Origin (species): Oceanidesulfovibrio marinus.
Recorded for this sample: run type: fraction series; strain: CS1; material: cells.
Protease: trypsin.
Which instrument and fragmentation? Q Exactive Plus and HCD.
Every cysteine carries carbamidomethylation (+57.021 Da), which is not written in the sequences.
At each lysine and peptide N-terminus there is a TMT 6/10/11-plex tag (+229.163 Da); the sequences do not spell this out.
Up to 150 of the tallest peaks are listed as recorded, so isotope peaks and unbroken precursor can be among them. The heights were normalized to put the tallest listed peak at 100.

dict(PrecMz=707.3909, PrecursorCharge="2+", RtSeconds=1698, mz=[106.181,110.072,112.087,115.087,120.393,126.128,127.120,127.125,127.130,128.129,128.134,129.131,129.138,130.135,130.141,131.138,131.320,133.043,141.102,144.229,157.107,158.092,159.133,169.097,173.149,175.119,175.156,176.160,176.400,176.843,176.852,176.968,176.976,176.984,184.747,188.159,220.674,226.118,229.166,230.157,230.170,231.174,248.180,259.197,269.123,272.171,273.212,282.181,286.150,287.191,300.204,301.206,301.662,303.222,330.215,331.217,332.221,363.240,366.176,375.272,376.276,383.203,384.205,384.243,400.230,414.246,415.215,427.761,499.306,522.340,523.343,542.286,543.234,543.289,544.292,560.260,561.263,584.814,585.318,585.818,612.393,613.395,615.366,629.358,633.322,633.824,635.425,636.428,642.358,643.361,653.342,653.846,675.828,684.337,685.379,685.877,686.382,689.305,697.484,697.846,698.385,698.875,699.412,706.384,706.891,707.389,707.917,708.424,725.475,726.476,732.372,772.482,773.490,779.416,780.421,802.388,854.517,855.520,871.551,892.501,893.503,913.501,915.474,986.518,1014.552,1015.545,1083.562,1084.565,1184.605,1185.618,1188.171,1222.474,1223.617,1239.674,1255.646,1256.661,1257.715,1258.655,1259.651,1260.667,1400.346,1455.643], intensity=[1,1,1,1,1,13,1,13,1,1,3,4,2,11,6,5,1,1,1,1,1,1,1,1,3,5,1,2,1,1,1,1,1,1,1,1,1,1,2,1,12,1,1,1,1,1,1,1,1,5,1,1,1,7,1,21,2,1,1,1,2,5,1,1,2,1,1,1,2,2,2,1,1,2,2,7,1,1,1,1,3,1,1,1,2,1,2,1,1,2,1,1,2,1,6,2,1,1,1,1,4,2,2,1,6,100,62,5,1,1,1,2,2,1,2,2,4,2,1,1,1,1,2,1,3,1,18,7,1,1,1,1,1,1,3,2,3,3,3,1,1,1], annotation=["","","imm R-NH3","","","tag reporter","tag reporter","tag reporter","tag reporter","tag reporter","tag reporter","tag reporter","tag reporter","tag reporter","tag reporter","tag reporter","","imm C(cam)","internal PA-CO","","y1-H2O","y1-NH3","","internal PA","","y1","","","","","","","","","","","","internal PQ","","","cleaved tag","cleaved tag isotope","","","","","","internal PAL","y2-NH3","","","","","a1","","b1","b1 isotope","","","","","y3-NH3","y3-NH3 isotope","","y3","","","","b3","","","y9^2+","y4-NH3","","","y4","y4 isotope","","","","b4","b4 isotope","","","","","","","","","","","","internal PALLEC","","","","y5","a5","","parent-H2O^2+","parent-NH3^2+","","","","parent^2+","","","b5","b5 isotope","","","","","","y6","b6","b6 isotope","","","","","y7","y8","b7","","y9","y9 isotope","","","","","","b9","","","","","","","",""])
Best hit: TPALLECPQR
Estimated confidence: near certain
Modifications: only the fixed ones
Molecular formula: C58[13C]4H105N16[15N]O18S
Precursor error: +1.7 ppm
Share of listed intensity explained: 62%
Bond coverage: 8 of 9
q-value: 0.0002
Protein's organism: Oceanidesulfovibrio marinus
Observed mass: 1412.767 Da
Residues the ladder does not order: P8-Q9